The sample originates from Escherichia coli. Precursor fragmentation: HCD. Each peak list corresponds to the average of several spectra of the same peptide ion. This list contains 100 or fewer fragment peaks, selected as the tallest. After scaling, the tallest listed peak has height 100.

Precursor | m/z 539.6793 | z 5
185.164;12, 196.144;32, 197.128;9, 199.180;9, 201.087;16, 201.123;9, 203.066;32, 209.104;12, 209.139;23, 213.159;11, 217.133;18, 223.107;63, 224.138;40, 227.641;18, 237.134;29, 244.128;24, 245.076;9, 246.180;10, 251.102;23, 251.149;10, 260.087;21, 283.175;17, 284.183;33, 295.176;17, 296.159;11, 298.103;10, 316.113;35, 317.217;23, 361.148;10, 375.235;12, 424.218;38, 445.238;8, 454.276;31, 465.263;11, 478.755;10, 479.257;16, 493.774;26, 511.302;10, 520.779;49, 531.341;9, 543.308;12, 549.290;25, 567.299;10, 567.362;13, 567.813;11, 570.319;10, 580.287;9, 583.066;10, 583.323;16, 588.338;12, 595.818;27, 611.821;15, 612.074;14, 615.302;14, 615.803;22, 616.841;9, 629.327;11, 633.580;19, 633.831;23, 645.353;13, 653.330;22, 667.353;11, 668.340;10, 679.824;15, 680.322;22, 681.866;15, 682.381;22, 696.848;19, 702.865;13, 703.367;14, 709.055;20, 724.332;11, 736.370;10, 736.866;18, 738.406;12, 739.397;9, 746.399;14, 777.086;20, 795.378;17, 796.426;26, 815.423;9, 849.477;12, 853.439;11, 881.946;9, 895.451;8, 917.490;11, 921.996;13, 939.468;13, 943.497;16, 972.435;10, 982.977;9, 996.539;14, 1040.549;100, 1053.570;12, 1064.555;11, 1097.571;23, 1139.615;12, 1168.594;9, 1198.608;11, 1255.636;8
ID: YSDGFGPKPADIIH(cam)VPFNDLHAVK
Posterior probability: 0.95
Modified residues: carbamidomethylation on H14
Elemental formula: C125H184N32O35
Protein match: Acetylornithine/succinyldiaminopimelate aminotransferase (argD, P18335)
Residues: 157-180
Organism: Escherichia coli
Order taken from the database: Y1-S2, G4-F5, G6-K8, P9-I13, V23-K24
Peak identities: 223.107 [a2], 227.641 [y4^2], 246.180 [y2], 251.102 [b2], 260.087 [internal-SDG], 283.175 [internal-GPK], 284.183 [y5^2], 317.217 [y3], 445.238 [y11^3], 454.276 [y4], 520.779 [y9^2], 567.362 [y5], 667.353 [y11^2], 682.381 [y6], 709.055 [y19^3], 724.332 [internal-PFNDLH], 777.086 [y21^3], 796.426 [y7], 815.423 [y22^3], 921.996 [y16^2], 943.497 [y8], 1040.549 [y9], 1139.615 [y10]